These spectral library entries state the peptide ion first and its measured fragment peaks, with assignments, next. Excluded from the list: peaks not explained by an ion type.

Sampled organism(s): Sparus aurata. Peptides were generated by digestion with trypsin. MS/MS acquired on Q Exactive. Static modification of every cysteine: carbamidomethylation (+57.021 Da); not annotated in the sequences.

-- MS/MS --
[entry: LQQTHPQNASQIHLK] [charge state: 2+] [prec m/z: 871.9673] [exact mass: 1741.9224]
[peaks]
> 129.101 0.23 "y1-H2O"
> 147.112 0.15 "y1"
> 223.154 0.09 "int(IH-CO)"
> 239.111 0.07 "int(TH)"
> 242.148 0.17 "b2"
> 251.149 0.21 "int(IH)"
> 257.122 0.06 "int(QQ)"
> 260.195 0.16 "y2"
> 370.206 0.08 "b3"
> 397.254 0.23 "y3"
> 471.255 0.08 "b4"
> 510.340 0.07 "y4"
> 580.315 0.27 "a5"
> 590.301 0.19 "b5-H2O"
> 608.312 0.32 "b5"
> 617.299 0.12 "b11(2+)"
> 636.840 0.09 "y11(2+)"
> 742.370 0.29 "b13(2+)"
> 798.909 0.15 "b14(2+)"
> 863.452 0.22 "prec-NH3(2+)"
> 910.503 0.08 "y8"
> 1105.531 0.11 "b10"
> 1117.610 0.08 "y10-H2O"
> 1135.617 1.00 "y10"
> 1215.581 0.11 "b11-H2O"
> 1233.592 0.15 "b11"
> 1272.672 0.09 "y11"
> 1346.672 0.36 "b12"
Estimated probability: 99%

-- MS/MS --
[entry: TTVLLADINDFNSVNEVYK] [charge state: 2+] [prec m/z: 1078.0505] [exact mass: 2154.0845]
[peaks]
> 175.107 0.16 "a2"
> 185.092 0.42 "b2-H2O"
> 185.165 0.13 "int(VL-CO)"
> 203.102 0.18 "b2"
> 213.159 0.15 "int(VL)"
> 227.175 0.16 "int(LL)"
> 284.160 1.00 "b3-H2O"
> 300.153 0.13 "int(LAD)"
> 302.171 0.64 "b3"
> 310.174 0.29 "y2"
> 343.160 0.20 "int(DIN)"
> 397.242 0.19 "b4-H2O"
> 409.245 0.22 "y3"
> 415.254 0.32 "b4"
> 510.329 0.18 "b5-H2O"
> 652.327 0.29 "y5"
> 714.402 0.17 "b7"
> 1328.610 0.45 "y11"
> 1441.696 0.21 "y12"
> 1442.693 0.21 "y12 iso1"
> 1556.728 0.38 "y13"
> 1627.751 0.59 "y14"
> 1740.841 0.25 "y15"
Estimated probability: 99%

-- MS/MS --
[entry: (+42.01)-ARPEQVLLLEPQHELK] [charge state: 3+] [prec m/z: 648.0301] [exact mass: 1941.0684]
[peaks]
> 147.112 0.26 "y1"
> 185.164 1.00 "int(VL-CO)"
> 199.179 0.31 "int(LL-CO)"
> 213.158 0.52 "int(VL)"
> 215.138 0.19 "int(LE-CO)"
> 227.174 0.24 "int(LL)"
> 243.132 0.23 "int(LE)"
> 312.657 0.11 "b5(2+)"
> 362.192 0.16 "b6(2+)"
> 376.206 0.17 "y6(2+)"
> 418.732 0.13 "b7(2+)"
> 492.216 0.11 "int(EPQH)"
> 496.247 0.12 "b4"
> 526.296 0.19 "y4"
> 605.297 0.11 "int(PQHEL)"
> 624.305 0.49 "b5"
> 642.354 0.12 "prec-NH3(3+)"
> 695.380 0.17 "a6"
> 706.350 0.16 "b6-NH3"
> 723.373 0.84 "b6"
> 751.405 0.77 "y6"
> 808.464 0.13 "a7"
> 836.457 0.68 "b7"
> 862.436 0.18 "y7-H2O"
> 880.448 0.22 "y7"
> 921.543 0.10 "a8"
> 949.541 0.44 "b8"
> 993.530 0.27 "y8"
> 1062.624 0.07 "b9"
> 1106.617 0.22 "y9"
> 1191.667 0.08 "b10"
Estimated probability: 99%

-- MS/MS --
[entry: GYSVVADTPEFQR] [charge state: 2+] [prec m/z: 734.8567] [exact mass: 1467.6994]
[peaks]
> 136.075 0.27 "imm. Y"
> 159.112 0.11 "int(SV-CO)"
> 175.119 0.16 "y1"
> 187.107 0.15 "int(SV)"
> 193.097 0.33 "a2"
> 221.091 0.39 "b2"
> 290.112 0.63 "b3-H2O"
> 308.123 0.40 "b3"
> 389.179 0.35 "b4-H2O"
> 407.191 0.09 "b4"
> 450.243 0.09 "y3"
> 676.338 0.57 "y5"
> 777.385 0.90 "y6"
> 892.411 0.51 "y7"
> 945.437 0.09 "y8-H2O"
> 963.449 1.00 "y8"
> 1062.516 0.71 "y9"
Estimated probability: 99%

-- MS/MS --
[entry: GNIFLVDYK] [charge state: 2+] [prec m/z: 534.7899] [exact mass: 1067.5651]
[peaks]
> 84.081 0.11 "imm. K-NH3"
> 86.097 1.00 "imm. L/I"
> 87.055 0.02 "imm. N"
> 88.039 0.03 "imm. D"
> 120.080 0.18 "imm. F"
> 129.102 0.16 "y1-H2O"
> 130.086 0.07 "y1-NH3"
> 136.075 0.16 "imm. Y"
> 144.076 0.02 "a2"
> 147.112 0.14 "y1"
> 155.044 0.10 "b2-NH3"
> 172.071 0.41 "b2"
> 185.164 0.04 "int(LV-CO)"
> 200.138 0.03 "int(NI-CO)"
> 213.158 0.03 "int(LV)"
> 228.133 0.02 "int(NI)"
> 233.164 0.09 "int(IF-CO)"
> 257.159 0.06 "a3"
> 261.158 0.10 "int(IF)"
> 268.128 0.02 "b3-NH3"
> 285.154 0.07 "b3"
> 292.164 0.02 "y2-H2O"
> 310.174 0.23 "y2"
> 328.185 0.06 "int(LVD)"
> 425.201 0.13 "y3"
> 475.252 0.03 "int(FLVD)"
> 524.269 0.09 "y4"
> 637.352 0.15 "y5"
> 784.419 0.15 "y6"
> 897.505 0.02 "y7"
Estimated probability: 99%